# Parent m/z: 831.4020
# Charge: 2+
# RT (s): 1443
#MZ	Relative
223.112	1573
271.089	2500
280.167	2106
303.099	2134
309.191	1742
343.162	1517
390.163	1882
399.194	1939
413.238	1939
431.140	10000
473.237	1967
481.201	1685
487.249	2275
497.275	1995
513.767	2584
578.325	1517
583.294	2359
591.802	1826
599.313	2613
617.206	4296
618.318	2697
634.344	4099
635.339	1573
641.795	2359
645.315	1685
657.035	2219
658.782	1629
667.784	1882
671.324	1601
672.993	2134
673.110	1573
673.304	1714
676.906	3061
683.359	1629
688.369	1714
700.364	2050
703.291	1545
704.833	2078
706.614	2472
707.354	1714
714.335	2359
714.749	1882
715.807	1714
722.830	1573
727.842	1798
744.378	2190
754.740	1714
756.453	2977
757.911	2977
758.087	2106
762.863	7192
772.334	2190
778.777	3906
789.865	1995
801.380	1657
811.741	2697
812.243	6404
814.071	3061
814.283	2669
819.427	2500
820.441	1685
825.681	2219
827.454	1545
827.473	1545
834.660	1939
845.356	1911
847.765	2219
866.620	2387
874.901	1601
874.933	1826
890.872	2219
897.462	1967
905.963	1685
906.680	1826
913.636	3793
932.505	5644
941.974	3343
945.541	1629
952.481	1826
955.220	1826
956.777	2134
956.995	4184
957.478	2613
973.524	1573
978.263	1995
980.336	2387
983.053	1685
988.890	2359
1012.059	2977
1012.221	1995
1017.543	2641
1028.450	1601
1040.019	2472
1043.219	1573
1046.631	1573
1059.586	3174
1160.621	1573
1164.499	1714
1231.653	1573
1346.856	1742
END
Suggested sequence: DEADADLINAGKETVT (0.90)
Theoretical neutral mass: 1660.7792 Da
Intensity explained: 17%
Cleavages seen: 6 of 15
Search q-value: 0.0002
Protein match: Succinyl-CoA:3-ketoacid coenzyme A transferase 1, mitochondrial (Oxct1, Q9D0K2)
Species: Mus musculus
Measured neutral mass: 1660.789 Da
Matched peaks: b4 431.140 | b6 617.206 | y6 634.344 | y14-H2O^2 700.364 | b15-H2O^2 762.863 | y8 819.427 | y9 932.505 | b10 1028.450 | y11 1160.621 | y12 1231.653

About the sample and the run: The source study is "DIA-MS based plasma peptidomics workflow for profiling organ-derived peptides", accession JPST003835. The sample was prepared from Mus musculus. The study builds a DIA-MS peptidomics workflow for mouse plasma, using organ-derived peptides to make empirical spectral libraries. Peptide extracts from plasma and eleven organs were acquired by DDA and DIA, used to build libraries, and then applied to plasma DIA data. The sample: material: cerebellum; extract: endogenous peptide extract. The spectra come from peptides that were not subjected to protease digestion. Instrument = timsTOF HT.